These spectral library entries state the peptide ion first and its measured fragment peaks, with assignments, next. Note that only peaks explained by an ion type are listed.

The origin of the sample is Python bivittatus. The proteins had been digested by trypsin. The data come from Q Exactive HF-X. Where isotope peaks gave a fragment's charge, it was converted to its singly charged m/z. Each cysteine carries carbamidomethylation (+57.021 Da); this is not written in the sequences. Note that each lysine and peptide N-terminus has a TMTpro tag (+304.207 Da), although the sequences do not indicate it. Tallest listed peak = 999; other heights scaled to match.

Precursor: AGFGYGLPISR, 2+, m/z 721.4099
120.081 | 73 (F immonium)
136.076 | 63 (Y immonium)
175.119 | 216 (y1)
245.124 | 67 (y2-NH3)
305.215 | 154 (tag ion)
348.257 | 63 (a1)
376.252 | 135 (b1)
455.261 | 139 (y4-NH3)
472.288 | 131 (y4)
637.362 | 65 (b4)
800.426 | 48 (b5)
857.448 | 257 (b6)
862.479 | 96 (y8)
942.538 | 75 (a7)
970.532 | 209 (b7)
1066.568 | 146 (y10)
1441.812 | 999 (precursor)
Assignment confidence: 99%

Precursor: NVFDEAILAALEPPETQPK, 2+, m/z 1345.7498
305.214 | 52 (tag ion)
419.257 | 82 (b1)
451.320 | 132 (y1)
490.331 | 39 (a2)
518.327 | 77 (b2)
548.373 | 703 (y2)
553.262 | 79 (int. PPETQ)
658.425 | 36 (y3-H2O)
659.404 | 44 (y3-NH3)
665.394 | 78 (b3)
676.430 | 38 (y3)
777.480 | 78 (y4)
780.421 | 204 (b4)
909.465 | 163 (b5)
980.501 | 378 (b6)
1003.574 | 106 (y6)
1065.588 | 56 (a7)
1082.617 | 38 (y7-H2O)
1093.585 | 469 (b7)
1100.627 | 999 (y7)
1206.669 | 337 (b8)
1211.663 | 72 (y8-H2O)
1229.666 | 57 (y8)
1277.706 | 291 (b9)
1342.747 | 30 (y9)
1348.743 | 233 (b10)
1413.786 | 29 (y10)
1461.824 | 76 (b11)
1484.822 | 43 (y11)
1590.866 | 141 (b12)
Assignment confidence: 99%

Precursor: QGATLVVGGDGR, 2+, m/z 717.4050
112.087 | 16 (R-NH3 immonium)
158.092 | 34 (y1-NH3)
175.119 | 49 (y1)
215.114 | 28 (y2-NH3)
232.140 | 473 (y2)
305.214 | 39 (tag ion)
405.278 | 27 (a1)
433.273 | 93 (b1)
444.184 | 25 (y5-NH3)
461.211 | 38 (y5)
490.295 | 24 (b2)
560.279 | 30 (y6)
561.332 | 36 (b3)
644.369 | 14 (b4-H2O)
659.347 | 26 (y7)
662.380 | 57 (b4)
708.401 | 21 (precursor-H2O^2)
757.453 | 31 (b5-H2O)
772.432 | 20 (y8)
775.464 | 83 (b5)
873.479 | 22 (y9)
874.533 | 77 (b6)
944.517 | 16 (y10)
973.600 | 34 (b7)
1001.538 | 93 (y11)
1202.672 | 46 (b10)
1433.803 | 999 (precursor)
Assignment confidence: 99%